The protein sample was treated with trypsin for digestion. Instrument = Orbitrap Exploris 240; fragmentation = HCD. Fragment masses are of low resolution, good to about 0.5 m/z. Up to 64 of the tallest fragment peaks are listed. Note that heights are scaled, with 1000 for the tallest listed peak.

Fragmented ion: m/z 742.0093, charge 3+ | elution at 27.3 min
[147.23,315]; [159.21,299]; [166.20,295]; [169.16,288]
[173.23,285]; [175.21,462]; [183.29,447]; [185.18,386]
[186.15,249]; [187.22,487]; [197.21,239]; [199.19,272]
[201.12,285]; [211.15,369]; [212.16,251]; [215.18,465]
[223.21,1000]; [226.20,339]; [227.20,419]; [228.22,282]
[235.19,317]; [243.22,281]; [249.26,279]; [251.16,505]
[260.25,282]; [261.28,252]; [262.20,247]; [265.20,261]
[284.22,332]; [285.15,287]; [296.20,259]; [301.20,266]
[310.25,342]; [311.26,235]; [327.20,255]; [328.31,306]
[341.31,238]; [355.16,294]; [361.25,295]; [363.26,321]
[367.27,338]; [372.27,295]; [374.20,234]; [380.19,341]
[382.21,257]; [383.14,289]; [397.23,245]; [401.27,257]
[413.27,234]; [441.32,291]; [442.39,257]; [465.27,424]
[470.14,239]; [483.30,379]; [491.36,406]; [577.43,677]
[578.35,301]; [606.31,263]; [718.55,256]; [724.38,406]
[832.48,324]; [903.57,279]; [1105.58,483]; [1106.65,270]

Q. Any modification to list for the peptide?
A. No, there is none to report.

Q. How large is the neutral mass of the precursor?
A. Take the m/z, subtract 1.00728, multiply what remains by 3, and you get 2223.006 Da.

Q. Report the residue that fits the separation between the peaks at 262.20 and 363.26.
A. The gap is 101.06, which matches threonine (T), residue mass 101.05.

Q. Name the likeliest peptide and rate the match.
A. QNEFSPESSLSDANNIQTSR
Reliability: near certain

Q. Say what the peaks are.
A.
m/z 1105.58: y10
m/z 215.18: a2
m/z 175.21: y1
m/z 491.36: y4
m/z 832.48: y7
m/z 363.26: y3
m/z 372.27: b3
m/z 355.16: b3-NH3
m/z 243.22: b2
m/z 903.57: y8
m/z 1106.65: y10 iso1
m/z 606.31: b5
m/z 718.55: y6
m/z 262.20: y2